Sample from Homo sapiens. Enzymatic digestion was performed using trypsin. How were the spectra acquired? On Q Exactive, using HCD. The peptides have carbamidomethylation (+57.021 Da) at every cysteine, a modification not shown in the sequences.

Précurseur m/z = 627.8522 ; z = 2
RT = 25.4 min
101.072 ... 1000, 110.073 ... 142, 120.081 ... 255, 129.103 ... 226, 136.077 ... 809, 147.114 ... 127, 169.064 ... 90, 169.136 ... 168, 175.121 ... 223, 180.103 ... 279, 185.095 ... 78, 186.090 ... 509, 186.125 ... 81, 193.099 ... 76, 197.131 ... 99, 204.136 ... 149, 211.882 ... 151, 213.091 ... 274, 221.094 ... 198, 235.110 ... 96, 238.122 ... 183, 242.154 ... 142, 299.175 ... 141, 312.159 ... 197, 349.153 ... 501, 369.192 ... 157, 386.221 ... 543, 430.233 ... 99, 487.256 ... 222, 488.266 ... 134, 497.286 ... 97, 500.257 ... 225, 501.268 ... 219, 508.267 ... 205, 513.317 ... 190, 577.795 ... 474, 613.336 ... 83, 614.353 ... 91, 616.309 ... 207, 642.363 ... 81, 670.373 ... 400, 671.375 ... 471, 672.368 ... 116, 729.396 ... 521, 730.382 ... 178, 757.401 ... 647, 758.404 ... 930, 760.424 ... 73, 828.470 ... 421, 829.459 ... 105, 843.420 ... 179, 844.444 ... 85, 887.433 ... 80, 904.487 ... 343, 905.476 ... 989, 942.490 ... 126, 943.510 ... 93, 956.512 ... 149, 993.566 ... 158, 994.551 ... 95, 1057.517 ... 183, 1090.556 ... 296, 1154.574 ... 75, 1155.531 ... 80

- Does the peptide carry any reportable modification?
  None.

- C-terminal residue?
  It is arginine (R).

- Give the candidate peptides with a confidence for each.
  * ANLQVSEPQIR: very high, 99%

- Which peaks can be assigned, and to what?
  175.121 y1 | 513.317 y4 | 642.363 y5 | 729.396 y6 | 828.470 y7 | 956.512 y8 | 186.090 b2 | 299.175 b3 | 613.336 b6 | 169.064 b2-NH3 | 101.072 immonium Q

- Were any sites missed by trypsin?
  No missed cleavages.

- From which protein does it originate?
  Protein O-glucosyltransferase 2 (POGLUT2, Q6UW63), residues 464 to 474.

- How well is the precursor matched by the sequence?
  The calculated m/z is 627.8437, so the error is +13.6 ppm.

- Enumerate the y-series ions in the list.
  y1, y4, y5, y6, y7 and y8.